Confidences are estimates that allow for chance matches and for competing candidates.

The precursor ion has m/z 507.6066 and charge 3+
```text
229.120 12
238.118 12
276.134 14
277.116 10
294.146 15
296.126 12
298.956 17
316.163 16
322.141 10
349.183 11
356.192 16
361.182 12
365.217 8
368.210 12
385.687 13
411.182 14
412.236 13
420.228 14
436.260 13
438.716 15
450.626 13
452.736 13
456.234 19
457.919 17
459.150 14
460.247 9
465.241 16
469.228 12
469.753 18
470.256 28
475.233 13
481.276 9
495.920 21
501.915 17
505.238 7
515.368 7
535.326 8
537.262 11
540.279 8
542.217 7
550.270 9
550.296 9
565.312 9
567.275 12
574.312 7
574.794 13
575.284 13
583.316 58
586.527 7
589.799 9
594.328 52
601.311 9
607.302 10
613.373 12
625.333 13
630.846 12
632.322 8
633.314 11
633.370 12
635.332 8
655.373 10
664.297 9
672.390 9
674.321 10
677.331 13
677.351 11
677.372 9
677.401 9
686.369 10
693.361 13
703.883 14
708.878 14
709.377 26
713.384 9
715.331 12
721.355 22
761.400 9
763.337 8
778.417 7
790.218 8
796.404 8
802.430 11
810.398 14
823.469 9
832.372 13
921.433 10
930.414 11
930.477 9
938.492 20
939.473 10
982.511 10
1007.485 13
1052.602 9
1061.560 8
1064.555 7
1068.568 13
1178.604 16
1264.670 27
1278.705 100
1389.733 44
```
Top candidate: NQLNIDKTSAAFAK [confident, 99%]
Molecular formula: C66H109N19O22; Monoisotopic mass: 1519.7995 Da; Matched intensity: 29%; Backbone bonds with an ion: 8 of 13; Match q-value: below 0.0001; Neutral mass: 1519.798 Da; Order not fixed by the main ion series: N4-I5, K7-T8, S9-A10, F12-K14
Fragment assignments:
356.192  b3
365.217  y3
412.236  y8++
436.260  y4
469.753  y9++
565.312  b5-H2O
574.312  y11-H2O++
574.794  y11-NH3++
583.316  b5
594.328  y6
630.846  y12-H2O++
703.883  y13++
823.469  y8
938.492  y9
1278.705  y12
1389.733  y13-NH3

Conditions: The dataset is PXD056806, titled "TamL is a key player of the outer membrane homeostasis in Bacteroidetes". This sample is of Flavobacterium johnsoniae origin. Sample conditions: medium: CYE medium. Peptides were produced with trypsin as the protease. Acquisition was done on timsTOF Pro.